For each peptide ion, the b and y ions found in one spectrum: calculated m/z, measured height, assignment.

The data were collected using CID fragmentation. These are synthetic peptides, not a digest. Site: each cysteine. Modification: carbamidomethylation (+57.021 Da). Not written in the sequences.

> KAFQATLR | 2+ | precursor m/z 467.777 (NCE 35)
{175.119, 5} y1+
{200.139, 6} b2+
{230.648, 1} y4++
{288.203, 2} y2+
{347.208, 5} b3+
{368.211, 4} y6++
{389.251, 9} y3+
{460.288, 27} y4+
{546.303, 1} b5+
{588.346, 26} y5+
{647.351, 1} b6+
{735.415, 79} y6+
{760.435, 8} b7+
{806.452, 100} y7+

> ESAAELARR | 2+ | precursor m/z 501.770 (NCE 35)
{175.119, 33} y1+
{217.082, 1} b2+
{258.174, 21} y4++
{288.119, 15} b3+
{322.696, 4} y5++
{331.220, 14} y2+
{358.214, 11} y6++
{359.156, 7} b4+
{393.733, 17} y7++
{402.257, 9} y3+
{437.249, 100} y8++
{488.199, 4} b5+
{515.341, 16} y4+
{601.283, 1} b6+
{644.384, 6} y5+
{715.421, 3} y6+
{786.458, 1} y7+
{828.421, 32} b8+

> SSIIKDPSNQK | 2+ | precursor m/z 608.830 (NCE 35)
{288.155, 8} b3+
{401.239, 7} b4+
{408.714, 2} y7++
{465.256, 8} y8++
{521.798, 6} y9++
{529.334, 3} b5+
{565.314, 2} y10++
{573.299, 100} y5+
{644.361, 73} b6+
{688.326, 22} y6+
{816.421, 23} y7+
{929.505, 9} y8+
{942.489, 2} b9+
{1070.548, 3} b10+

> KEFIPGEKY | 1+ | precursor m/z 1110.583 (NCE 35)
{496.240, 1} y4+
{518.297, 9} b4+
{593.293, 100} y5+
{672.372, 2} b6+
{706.377, 9} y6+
{801.414, 26} b7+
{853.445, 13} y7+
{929.509, 38} b8+
{982.488, 9} y8+

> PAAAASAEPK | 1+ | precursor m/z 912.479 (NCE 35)
{311.171, 6} b4+
{382.208, 12} b5+
{444.245, 4} y4+
{469.241, 7} b6+
{531.277, 10} y5+
{540.278, 11} b7+
{602.314, 8} y6+
{669.320, 100} b8+
{673.352, 6} y7+
{744.389, 6} y8+
{766.373, 5} b9+
{815.426, 2} y9+

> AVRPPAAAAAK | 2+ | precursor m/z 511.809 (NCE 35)
{147.113, 6} y1+
{171.113, 2} b2+
{218.150, 29} y2+
{289.187, 16} y3+
{327.214, 40} b3+
{332.200, 7} b7++
{348.706, 3} y8++
{360.224, 11} y4+
{367.719, 66} b8++
{403.238, 57} b9++
{424.267, 2} b4+
{426.756, 6} y9++
{431.261, 6} y5+
{438.756, 23} b10++
{476.290, 4} y10++
{502.298, 18} y6+
{521.319, 1} b5+
{592.357, 11} b6+
{599.351, 3} y7+
{663.394, 26} b7+
{696.404, 78} y8+
{734.431, 58} b8+
{805.468, 88} b9+
{852.505, 2} y9+
{876.505, 100} b10+

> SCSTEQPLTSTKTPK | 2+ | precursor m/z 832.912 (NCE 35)
{244.166, 3} y2+
{248.070, 2} b2+
{335.102, 2} b3+
{345.213, 6} y3+
{438.263, 2} y8++
{473.308, 2} y4+
{486.790, 2} y9++
{550.819, 1} y10++
{565.192, 5} b5+
{574.356, 4} y5+
{661.388, 14} y6+
{665.864, 6} y12++
{693.251, 10} b6+
{709.380, 16} y13++
{711.332, 3} b13++
{759.859, 2} b14++
{762.436, 13} y7+
{789.396, 5} y14++
{790.304, 3} b7+
{875.520, 4} y8+
{903.388, 4} b8+
{972.572, 100} y9+
{1004.435, 5} b9+
{1091.467, 2} b10+
{1100.631, 22} y10+
{1192.515, 1} b11+
{1229.674, 9} y11+
{1320.610, 4} b12+
{1330.721, 5} y12+
{1417.753, 7} y13+
{1421.658, 16} b13+

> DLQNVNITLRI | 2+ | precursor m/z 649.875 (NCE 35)
{229.118, 2} b2+
{288.203, 5} y2+
{308.213, 5} y5++
{357.177, 2} b3+
{401.287, 4} y3+
{414.769, 1} y7++
{471.220, 4} b4+
{502.335, 21} y4+
{535.819, 20} y9++
{570.288, 43} b5+
{584.328, 100} b10++
{615.419, 6} y5+
{684.331, 1} b6+
{729.462, 20} y6+
{797.415, 9} b7+
{828.530, 5} y7+
{898.463, 3} b8+
{942.573, 8} y8+
{1011.547, 3} b9+
{1070.632, 1} y9+
{1167.648, 2} b10+

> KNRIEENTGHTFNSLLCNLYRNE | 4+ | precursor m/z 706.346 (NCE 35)
{262.103, 3} y2+
{404.701, 1} y6++
{418.204, 10} y3+
{476.572, 5} b12+++
{484.716, 3} y7++
{514.587, 2} b13+++
{541.258, 5} y8++
{543.597, 9} b14+++
{581.268, 40} y4+
{590.297, 2} b10++
{597.800, 1} y9++
{613.293, 4} y15+++
{618.987, 31} b16+++
{641.373, 13} b5+
{672.330, 23} b17+++
{684.990, 3} y17+++
{694.352, 12} y5+
{698.338, 6} y11++
{710.345, 3} b18+++
{714.355, 1} b12++
{748.039, 100} b19+++
{771.872, 2} y12++
{802.394, 30} b20+++
{808.395, 10} y6+
{814.892, 6} b14++
{854.427, 64} b21+++
{860.747, 2} y21+++
{871.434, 35} b15++
{884.458, 2} b7+
{892.442, 24} b22+++
{898.761, 3} y22+++
{919.436, 3} y15++
{927.977, 35} b16++
{968.425, 10} y7+
{969.960, 3} y16++
{985.506, 7} b8+
{1007.992, 6} b17++
{1065.013, 7} b18++
{1081.510, 3} y8+
{1121.555, 1} b19++

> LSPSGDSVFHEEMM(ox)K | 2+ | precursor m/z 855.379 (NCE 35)
{425.189, 2} y3+
{554.231, 3} y4+
{557.257, 1} b6+
{663.279, 3} y11++
{683.274, 4} y5+
{706.795, 2} y12++
{743.357, 2} b8+
{755.321, 100} y13++
{782.326, 2} b14++
{798.837, 11} y14++
{820.333, 7} y6+
{967.401, 9} y7+
{1027.484, 4} b10+
{1066.470, 2} y8+
{1153.502, 8} y9+
{1156.527, 3} b11+
{1268.529, 1} y10+
{1285.570, 3} b12+
{1325.550, 2} y11+
{1412.582, 1} y12+
{1416.610, 2} b13+
{1509.635, 2} y13+

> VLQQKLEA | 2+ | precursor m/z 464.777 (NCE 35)
{213.160, 24} b2+
{219.098, 5} y2+
{299.190, 4} b5++
{332.182, 3} y3+
{341.218, 13} b3+
{355.732, 5} b6++
{358.701, 44} y6++
{415.243, 16} y7++
{420.253, 100} b7++
{460.277, 2} y4+
{469.277, 1} b4+
{588.335, 21} y5+
{597.372, 4} b5+
{710.456, 23} b6+
{716.394, 50} y6+
{829.478, 2} y7+
{839.499, 7} b7+

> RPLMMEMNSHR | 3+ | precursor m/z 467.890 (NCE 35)
{156.593, 6} y2++
{175.119, 19} y1+
{254.161, 13} b2+
{257.130, 6} y4++
{312.178, 16} y2+
{315.167, 6} b5++
{322.650, 58} y5++
{367.245, 16} b3+
{379.688, 35} b6++
{387.172, 19} y6++
{399.210, 52} y3+
{445.208, 16} b7++
{452.692, 32} y7++
{498.286, 71} b4+
{502.230, 13} b8++
{513.253, 100} y4+
{518.212, 3} y8++
{545.746, 26} b9++
{574.754, 10} y9++
{614.275, 26} b10++
{623.280, 26} y10++
{629.326, 48} b5+
{644.293, 65} y5+
{758.369, 100} b6+
{773.336, 23} y6+
{889.409, 13} b7+
{1003.452, 6} b8+

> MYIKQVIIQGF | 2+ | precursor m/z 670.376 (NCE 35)
{223.108, 5} y2+
{295.111, 16} b2+
{332.678, 26} b5++
{351.166, 39} y3+
{382.212, 2} b6++
{408.195, 13} b3+
{438.754, 9} b7++
{464.250, 56} y4+
{466.782, 3} y8++
{495.296, 24} b8++
{523.324, 16} y9++
{536.290, 10} b4+
{559.326, 77} b9++
{577.334, 42} y5+
{587.836, 95} b10++
{604.856, 7} y10++
{664.349, 3} b5+
{763.417, 62} b6+
{804.461, 7} y7+
{876.501, 100} b7+
{932.556, 14} y8+
{989.585, 90} b8+
{1045.641, 17} y9+
{1117.644, 14} b9+
{1174.665, 7} b10+
{1208.704, 2} y10+